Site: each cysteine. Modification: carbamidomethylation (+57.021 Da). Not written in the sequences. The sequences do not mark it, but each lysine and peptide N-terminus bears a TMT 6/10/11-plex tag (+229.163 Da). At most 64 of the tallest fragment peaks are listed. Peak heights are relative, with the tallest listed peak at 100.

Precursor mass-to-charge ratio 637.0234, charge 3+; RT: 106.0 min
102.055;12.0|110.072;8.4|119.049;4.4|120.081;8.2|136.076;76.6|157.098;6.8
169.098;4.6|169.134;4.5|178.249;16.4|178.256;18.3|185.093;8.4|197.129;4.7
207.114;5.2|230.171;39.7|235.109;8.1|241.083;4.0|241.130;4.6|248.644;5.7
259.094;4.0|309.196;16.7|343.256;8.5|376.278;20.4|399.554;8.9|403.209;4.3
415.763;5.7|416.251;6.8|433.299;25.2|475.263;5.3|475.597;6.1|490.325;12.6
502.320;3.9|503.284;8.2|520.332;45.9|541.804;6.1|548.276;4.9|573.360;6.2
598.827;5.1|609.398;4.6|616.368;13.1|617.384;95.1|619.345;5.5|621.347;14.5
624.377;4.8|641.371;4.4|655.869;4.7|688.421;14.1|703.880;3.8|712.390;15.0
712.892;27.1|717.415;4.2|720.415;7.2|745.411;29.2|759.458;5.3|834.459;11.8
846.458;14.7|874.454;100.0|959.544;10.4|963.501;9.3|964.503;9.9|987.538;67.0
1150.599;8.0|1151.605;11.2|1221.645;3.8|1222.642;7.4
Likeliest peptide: WSLEELYAAPSGK
Probability: 0.99
Alternatives: -
Chemical formula: C83[13C]8H139N17[15N]2O25
Calculated monoisotopic mass: 1908.0399 Da
Precursor mass error: +4.5 ppm
Explained intensity: 71%
Bonds covered: 12 of 12
Species: Desulfitobacterium hafniense
Residues the ladder does not order: none
Matched peaks: 874.454: b_5, 617.384: y_4, 136.076: immonium Y, 987.538: b_6, 520.332: y_3, 230.171: whole tag, 745.411: b_4, 433.299: y_2, 376.278: y_1, 309.196: y_4++, 846.458: a_5, 688.421: y_5, 616.368: b_3, 102.055: immonium E, 1151.605: b_7 M+1, 959.544: a_6, 185.093: int PS, 503.284: b_2, 235.109: int YA, 1150.599: b_7, 157.098: int PS-CO, 416.251: b_1, 759.458: y_6, 207.114: int YA-CO, 169.098: int AP, 717.415: a_4, 241.083: int EE-H2O, 259.094: int EE, 502.320: y_3-H2O, 1221.645: b_8

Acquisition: organism=Desulfitobacterium hafniense DCB-2. Protease used: trypsin. The instrument in this experiment was Orbitrap Fusion Lumos; ions were fragmented by HCD.